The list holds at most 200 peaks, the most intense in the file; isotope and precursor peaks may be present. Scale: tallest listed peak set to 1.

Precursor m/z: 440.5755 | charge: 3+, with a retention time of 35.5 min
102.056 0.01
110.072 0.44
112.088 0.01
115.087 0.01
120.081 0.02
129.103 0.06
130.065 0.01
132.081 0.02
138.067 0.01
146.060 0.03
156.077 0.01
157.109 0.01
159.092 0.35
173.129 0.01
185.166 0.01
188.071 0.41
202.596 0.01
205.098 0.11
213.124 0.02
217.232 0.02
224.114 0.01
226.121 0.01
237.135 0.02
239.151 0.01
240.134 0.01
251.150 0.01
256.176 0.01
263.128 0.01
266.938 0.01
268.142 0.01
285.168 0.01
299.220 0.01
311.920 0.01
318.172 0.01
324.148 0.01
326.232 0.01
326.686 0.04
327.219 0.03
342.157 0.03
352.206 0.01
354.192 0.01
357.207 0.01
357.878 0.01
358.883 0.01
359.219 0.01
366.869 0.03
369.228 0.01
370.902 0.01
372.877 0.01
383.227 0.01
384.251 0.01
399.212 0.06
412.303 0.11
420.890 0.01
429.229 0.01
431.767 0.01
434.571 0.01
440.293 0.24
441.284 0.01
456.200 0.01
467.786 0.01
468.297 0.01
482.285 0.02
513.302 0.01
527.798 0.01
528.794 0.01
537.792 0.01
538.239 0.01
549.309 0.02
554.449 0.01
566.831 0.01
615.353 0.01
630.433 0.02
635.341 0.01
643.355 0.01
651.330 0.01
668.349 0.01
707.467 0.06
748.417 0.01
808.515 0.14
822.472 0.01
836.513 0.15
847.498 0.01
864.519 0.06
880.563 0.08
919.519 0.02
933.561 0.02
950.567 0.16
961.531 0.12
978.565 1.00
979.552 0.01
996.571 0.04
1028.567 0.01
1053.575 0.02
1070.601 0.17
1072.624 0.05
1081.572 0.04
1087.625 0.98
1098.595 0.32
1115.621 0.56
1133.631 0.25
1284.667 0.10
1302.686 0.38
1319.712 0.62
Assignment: RQNPRIVNHW (prob. 99%)
Molecular formula: C58H90N22O14 | Calculated monoisotopic mass: 1318.7007 Da | Mass error: +3.0 ppm | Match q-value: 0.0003 | Protein: Protein transport protein Sec16A (SEC16A, O15027) | Location: 303-312 | Species: Homo sapiens | Measured neutral mass: 1318.705 Da
Peak labels: 110.072 is imm H | 112.088 is imm R-NH3 | 159.092 is imm W | 205.098 is y1 | 268.142 is b2-NH3 | 285.168 is b2 | 318.172 is b5-NH3^2+ | 324.148 is y2-H2O | 326.686 is b5^2+ | 342.157 is y2 | 383.227 is b6^2+ | 399.212 is b3 | 434.571 is p-H2O^3+ | 456.200 is y3 | 538.239 is y4-NH3 | 549.309 is b9-H2O^2+ | 635.341 is b5-NH3 | 651.330 is y5-NH3 | 668.349 is y5 | 748.417 is b6-NH3 | 847.498 is b7-NH3 | 864.519 is b7 | 950.567 is a8 | 961.531 is b8-NH3 | 978.565 is b8 | 1087.625 is a9 | 1098.595 is b9-NH3 | 1115.621 is b9 | 1319.712 is p

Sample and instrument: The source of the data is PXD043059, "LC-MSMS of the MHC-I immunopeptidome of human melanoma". Sample origin: Homo sapiens. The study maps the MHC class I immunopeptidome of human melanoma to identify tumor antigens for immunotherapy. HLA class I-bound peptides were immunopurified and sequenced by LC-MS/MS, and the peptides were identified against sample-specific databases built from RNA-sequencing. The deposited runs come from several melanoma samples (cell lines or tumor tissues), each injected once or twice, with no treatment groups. Sample conditions: extract: MHC class I immunoprecipitated peptides. No protease was used to prepare these peptides. Instrument for these spectra: orbitrap.